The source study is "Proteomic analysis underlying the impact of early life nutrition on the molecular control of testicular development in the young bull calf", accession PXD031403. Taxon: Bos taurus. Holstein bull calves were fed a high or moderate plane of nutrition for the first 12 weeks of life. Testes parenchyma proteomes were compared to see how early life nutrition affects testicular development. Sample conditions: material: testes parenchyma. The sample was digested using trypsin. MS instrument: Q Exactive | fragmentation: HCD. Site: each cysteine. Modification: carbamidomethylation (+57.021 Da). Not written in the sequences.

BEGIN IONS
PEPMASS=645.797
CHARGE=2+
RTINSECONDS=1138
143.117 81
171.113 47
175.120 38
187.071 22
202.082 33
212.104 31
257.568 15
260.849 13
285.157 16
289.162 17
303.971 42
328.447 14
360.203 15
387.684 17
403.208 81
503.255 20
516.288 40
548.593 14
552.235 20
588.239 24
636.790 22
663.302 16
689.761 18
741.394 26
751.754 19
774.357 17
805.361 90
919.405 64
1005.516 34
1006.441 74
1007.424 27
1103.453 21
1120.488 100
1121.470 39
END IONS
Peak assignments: 175.120 is y1 +R; 289.162 is y2 +N; 403.208 is y3 +N; 516.288 is y4 +I; 805.361 is y6 +CE; 919.405 is y7 +N; 1006.441 is y8 +S; 1120.488 is y9 +N; 171.113 is b2 +AV; 285.157 is b3 +N; 1103.453 is y9-NH3; 552.235 is y9-NH3++; 143.117 is a2; 636.790 is precursor-H2O++; 202.082 is int(NS)
Ranking:
#1 AVNSNCEINNR 0.99
Formula: C49H83N19O20S; Monoisotopic mass: 1289.5782 Da; Source protein: Pericentriolar material 1 (PCM1, A0A3Q1LX22); Location: 712-722; Precursor neutral mass: 1289.579 Da